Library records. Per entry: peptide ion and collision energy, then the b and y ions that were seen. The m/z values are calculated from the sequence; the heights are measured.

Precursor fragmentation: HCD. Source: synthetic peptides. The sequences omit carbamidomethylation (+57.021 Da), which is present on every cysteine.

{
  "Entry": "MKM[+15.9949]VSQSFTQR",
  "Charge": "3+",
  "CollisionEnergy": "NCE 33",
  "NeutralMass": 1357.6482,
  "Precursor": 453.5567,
  "m_z": [175.1190, 202.6162, 260.1427, 297.1429, 303.1775, 361.1722, 404.2252, 407.1781, 427.2118, 506.2466, 551.2936, 593.2786, 614.3112, 638.3256, 721.3372, 766.3842, 808.3692, 853.4163, 952.4847],
  "height": [380, 20, 120, 40, 250, 10, 999, 110, 30, 100, 619, 50, 50, 869, 30, 120, 30, 50, 40],
  "ann": ["y1", "y3++", "b2", "b5++", "y2", "b6++", "y3", "b3", "y7++", "b4", "y4", "b5", "y10++", "y5", "b6", "y6", "b7", "y7", "y8"]
}

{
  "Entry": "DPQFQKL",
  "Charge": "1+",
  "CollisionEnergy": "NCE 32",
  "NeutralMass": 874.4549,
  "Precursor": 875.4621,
  "m_z": [213.0870, 260.1969, 341.1456, 388.2554, 488.2140, 535.3239, 616.2725, 663.3824, 744.3675, 760.4352],
  "height": [60, 310, 529, 120, 410, 330, 280, 80, 50, 999],
  "ann": ["b2", "y2", "b3", "y3", "b4", "y4", "b5", "y5", "b6", "y6"]
}

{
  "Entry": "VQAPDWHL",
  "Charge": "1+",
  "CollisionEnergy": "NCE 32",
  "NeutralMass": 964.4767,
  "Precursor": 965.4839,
  "m_z": [228.1343, 269.1608, 299.1714, 455.2401, 511.2511, 570.2671, 667.3198, 697.3304, 738.3569, 834.3893],
  "height": [240, 999, 180, 450, 40, 80, 989, 170, 480, 320],
  "ann": ["b2", "y2", "b3", "y3", "b5", "y4", "y5", "b6", "y6", "b7"]
}

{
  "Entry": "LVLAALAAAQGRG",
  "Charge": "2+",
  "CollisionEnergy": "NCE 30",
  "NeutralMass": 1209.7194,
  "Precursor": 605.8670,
  "m_z": [213.1598, 232.1404, 289.1619, 326.2438, 372.2116, 397.2809, 407.7301, 417.2205, 468.3181, 488.2576, 499.7907, 559.2947, 581.4021, 630.3318, 652.4392, 723.4763, 743.4158, 814.4530, 885.4901, 998.5742, 1097.6426],
  "height": [729, 20, 120, 330, 20, 190, 10, 160, 300, 380, 20, 689, 90, 999, 40, 20, 609, 579, 509, 440, 20],
  "ann": ["b2", "y2", "y3", "b3", "y8++", "b4", "y9++", "y4", "b5", "y5", "y11++", "y6", "b6", "y7", "b7", "b8", "y8", "y9", "y10", "y11", "y12"]
}

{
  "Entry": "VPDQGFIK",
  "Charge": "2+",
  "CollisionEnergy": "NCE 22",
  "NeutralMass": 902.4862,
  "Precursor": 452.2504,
  "m_z": [147.1128, 197.1284, 402.7162, 464.2867, 592.3453, 707.3723, 757.3879, 804.4250],
  "height": [30, 40, 999, 10, 30, 120, 20, 220],
  "ann": ["y1", "b2", "y7++", "y4", "y5", "y6", "b7", "y7"]
}

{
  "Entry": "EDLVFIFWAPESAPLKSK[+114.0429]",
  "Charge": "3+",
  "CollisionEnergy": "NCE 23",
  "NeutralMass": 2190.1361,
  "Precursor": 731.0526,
  "m_z": [245.0768, 261.1557, 343.7134, 358.1609, 457.2293, 535.7957, 571.3142, 604.2977, 664.3539, 686.4196, 717.3818, 737.8881, 794.4301, 844.4887, 864.4502, 867.9643, 917.4985, 974.0406, 1050.5295, 1070.5841, 1121.5667, 1141.6212],
  "height": [150, 70, 60, 240, 130, 549, 210, 70, 200, 220, 160, 519, 340, 100, 60, 999, 230, 130, 60, 579, 90, 110],
  "ann": ["b2", "y1", "y5++", "b3", "b4", "y9++", "y10++", "b5", "y11++", "y5", "b6", "y12++", "y13++", "y7", "b7", "y14++", "y15++", "y16++", "b8", "y9", "b9", "y10"]
}

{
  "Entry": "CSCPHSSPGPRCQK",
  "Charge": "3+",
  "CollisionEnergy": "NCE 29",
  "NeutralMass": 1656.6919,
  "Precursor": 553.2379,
  "m_z": [248.0699, 408.1006, 408.6418, 421.7187, 508.7507, 577.2802, 625.8066, 705.8219, 749.3379, 756.3005, 842.4301, 929.4622, 1016.4942],
  "height": [160, 150, 30, 150, 160, 330, 999, 190, 170, 60, 180, 40, 100],
  "ann": ["b2", "b3", "b7++", "y7++", "y9++", "y10++", "y11++", "y12++", "y13++", "b13++", "y7", "y8", "y9"]
}

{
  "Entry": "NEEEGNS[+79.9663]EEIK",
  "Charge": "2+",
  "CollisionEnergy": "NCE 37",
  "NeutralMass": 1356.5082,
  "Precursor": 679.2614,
  "m_z": [147.1128, 244.0928, 260.1969, 373.1354, 389.2395, 518.2820, 685.2804, 856.3448],
  "height": [649, 999, 549, 470, 220, 200, 70, 190],
  "ann": ["y1", "b2", "y2", "b3", "y3", "y4", "y5", "y7"]
}

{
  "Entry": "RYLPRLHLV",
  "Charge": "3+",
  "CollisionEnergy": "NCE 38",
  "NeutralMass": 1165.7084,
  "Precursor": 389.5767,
  "m_z": [118.0863, 231.1703, 320.1717, 343.7085, 368.2292, 400.2505, 433.2558, 468.7800, 530.3085, 686.4097, 734.4672, 799.4937],
  "height": [90, 50, 170, 999, 10, 120, 300, 350, 60, 20, 30, 170],
  "ann": ["y1", "y2", "b2", "b5++", "y3", "b6++", "b3", "b7++", "b4", "b5", "y6", "b6"]
}

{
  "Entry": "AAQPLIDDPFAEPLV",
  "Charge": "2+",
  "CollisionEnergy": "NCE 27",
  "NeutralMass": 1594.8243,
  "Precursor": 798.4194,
  "m_z": [118.0863, 143.0815, 231.1703, 271.1401, 328.2231, 457.2657, 481.2769, 528.3028, 594.3610, 709.3879, 772.4240, 824.4149, 1068.5360, 1139.5731, 1268.6157, 1325.6987],
  "height": [20, 50, 120, 130, 999, 70, 110, 40, 200, 40, 40, 80, 30, 70, 290, 60],
  "ann": ["y1", "b2", "y2", "b3", "y3", "y4", "b5", "y5", "b6", "b7", "y7", "b8", "b10", "b11", "b12", "y12"]
}

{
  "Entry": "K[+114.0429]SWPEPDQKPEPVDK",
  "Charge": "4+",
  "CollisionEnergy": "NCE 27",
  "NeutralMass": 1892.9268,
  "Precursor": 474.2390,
  "m_z": [147.1128, 258.6319, 262.1397, 294.1554, 307.1583, 330.1772, 342.6818, 371.6796, 384.8680, 458.2609, 460.2332, 470.7585, 516.2565, 528.2720, 576.7984, 587.3035, 613.3093, 641.3197, 684.3563, 689.8461, 742.3519, 812.4512, 940.5098, 1055.5367, 1152.5895],
  "height": [100, 20, 80, 10, 30, 130, 30, 30, 220, 150, 150, 100, 310, 110, 999, 30, 100, 30, 280, 200, 50, 50, 30, 30, 50],
  "ann": ["y1", "b3++", "y2", "y5++", "b4++", "b2", "y6++", "b5++", "y10+++", "y4", "y12+++", "y8++", "b3", "y9++", "y10++", "y5", "b4", "y11++", "y6", "y12++", "b5", "y7", "y8", "y9", "y10"]
}

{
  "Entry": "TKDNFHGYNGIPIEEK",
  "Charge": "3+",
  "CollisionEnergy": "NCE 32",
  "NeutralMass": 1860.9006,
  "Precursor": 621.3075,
  "m_z": [147.1128, 230.1499, 276.1554, 308.1711, 345.1768, 372.1772, 400.6879, 405.1980, 459.2198, 482.2196, 518.2820, 539.2410, 567.7518, 606.2882, 615.3348, 624.2938, 628.8171, 672.8202, 702.3513, 728.4189, 729.3622, 743.3471, 759.3728, 785.4404, 800.3686, 816.8863, 880.9338, 899.4833, 963.4319, 1062.5466, 1119.5681, 1134.4963, 1247.5803, 1256.6270],
  "height": [110, 80, 150, 130, 20, 50, 50, 130, 20, 20, 60, 40, 180, 30, 999, 120, 90, 30, 30, 20, 10, 50, 30, 80, 30, 250, 30, 80, 10, 30, 100, 80, 90, 10],
  "ann": ["y1", "b2", "y2", "y5++", "b3", "b6++", "b7++", "y3", "b4", "b8++", "y4", "b9++", "b10++", "b5", "y5", "b11++", "y11++", "b12++", "y12++", "y6", "b13++", "b6", "y13++", "y7", "b7", "y14++", "y15++", "y8", "b8", "y9", "y10", "b10", "b11", "y11"]
}

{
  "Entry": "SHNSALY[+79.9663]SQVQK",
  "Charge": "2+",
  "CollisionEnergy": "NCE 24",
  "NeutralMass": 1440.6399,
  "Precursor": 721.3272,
  "m_z": [147.1128, 225.0982, 275.1714, 339.1411, 374.2398, 426.1732, 497.2103, 534.7109, 589.3304, 610.2944, 648.2744, 677.8112, 832.3600, 853.3240, 945.4442, 1016.4813, 1068.4147, 1103.5133, 1167.4830, 1217.5562, 1295.5416],
  "height": [150, 919, 160, 210, 80, 210, 210, 30, 120, 200, 30, 190, 250, 170, 350, 320, 100, 370, 210, 999, 130],
  "ann": ["y1", "b2", "y2", "b3", "y3", "b4", "b5", "b9++", "y5", "b6", "b11++", "y11++", "y6", "b7", "y7", "y8", "b9", "y9", "b10", "y10", "b11"]
}

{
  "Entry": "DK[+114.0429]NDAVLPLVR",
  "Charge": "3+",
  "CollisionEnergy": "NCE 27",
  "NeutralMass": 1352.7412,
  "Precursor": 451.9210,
  "m_z": [175.1190, 242.6657, 274.1874, 299.2078, 329.6432, 358.1721, 387.2714, 472.2150, 484.3242, 587.2420, 597.4083, 658.2791, 696.4767, 757.3475, 870.4316],
  "height": [30, 250, 20, 50, 20, 20, 60, 20, 999, 50, 210, 200, 60, 320, 20],
  "ann": ["y1", "y4++", "y2", "y5++", "b5++", "b2", "y3", "b3", "y4", "b4", "y5", "b5", "y6", "b6", "b7"]
}